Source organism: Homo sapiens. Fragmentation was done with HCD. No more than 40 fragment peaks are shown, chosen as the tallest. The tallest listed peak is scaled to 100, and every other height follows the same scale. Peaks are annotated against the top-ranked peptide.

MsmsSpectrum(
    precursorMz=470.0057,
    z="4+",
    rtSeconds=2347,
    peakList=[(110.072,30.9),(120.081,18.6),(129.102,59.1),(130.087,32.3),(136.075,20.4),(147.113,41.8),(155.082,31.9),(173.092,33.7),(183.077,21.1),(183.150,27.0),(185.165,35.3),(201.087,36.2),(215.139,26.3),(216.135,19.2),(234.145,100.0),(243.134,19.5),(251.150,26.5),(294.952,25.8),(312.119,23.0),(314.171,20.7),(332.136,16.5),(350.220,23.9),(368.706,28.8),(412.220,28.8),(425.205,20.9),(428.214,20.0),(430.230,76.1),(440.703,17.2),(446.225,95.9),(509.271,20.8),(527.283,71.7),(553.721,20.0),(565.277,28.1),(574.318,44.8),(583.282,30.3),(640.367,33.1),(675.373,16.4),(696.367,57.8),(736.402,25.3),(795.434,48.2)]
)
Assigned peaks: y1 at 147.113 | y2 at 234.145 | y4 at 446.225 | y5 at 583.282 | y6 at 696.367 | y7 at 795.434 | b4 at 430.230 | b5 at 527.283 | b6 at 640.367 | y1-H2O at 129.102 | y1-NH3 at 130.087 | y2-H2O at 216.135 | y4-H2O at 428.214 | y5-H2O at 565.277 | b4-H2O at 412.220 | b5-H2O at 509.271 | int(AT-H2O) at 155.082 | int(AT) at 173.092 | int(EA-H2O) at 183.077 | int(EA) at 201.087 | int(LE-CO) at 215.139 | int(LE) at 243.134 | int(LH) at 251.150 | int(LEA) at 314.171 | int(VLH) at 350.220 | Imm-H at 110.072
Sequence: KATEPLEAEIVLHPDSK
How sure: very high, 99%
Lower-ranked matches: -
PTMs: none; Theoretical neutral mass: 1875.9942 Da; Cleavages seen: 9 of 16; Organism: Homo sapiens